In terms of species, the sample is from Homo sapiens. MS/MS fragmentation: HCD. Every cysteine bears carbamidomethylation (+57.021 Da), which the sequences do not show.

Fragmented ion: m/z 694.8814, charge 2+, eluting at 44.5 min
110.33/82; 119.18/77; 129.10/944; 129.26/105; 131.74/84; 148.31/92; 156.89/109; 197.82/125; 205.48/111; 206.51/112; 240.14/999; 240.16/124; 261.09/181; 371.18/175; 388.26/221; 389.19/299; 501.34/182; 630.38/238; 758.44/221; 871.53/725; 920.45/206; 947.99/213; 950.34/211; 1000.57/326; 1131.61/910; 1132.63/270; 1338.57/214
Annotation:
ion	m/z
y3+	388.26
y4+	501.34
y5+	630.38
y6+	758.44
y7+	871.53
y8+	1000.57
y9+	1131.61
b3+	389.19
y1-H2O+	129.10
b2-H2O+	240.14
b3-H2O+	371.18
int ME	261.09
Call: EKMELQEIQLK (0.50); else EKMEIQEIQLK (0.50)
The I/L forms fit the peaks equally well.
Measured neutral mass: 1387.748 Da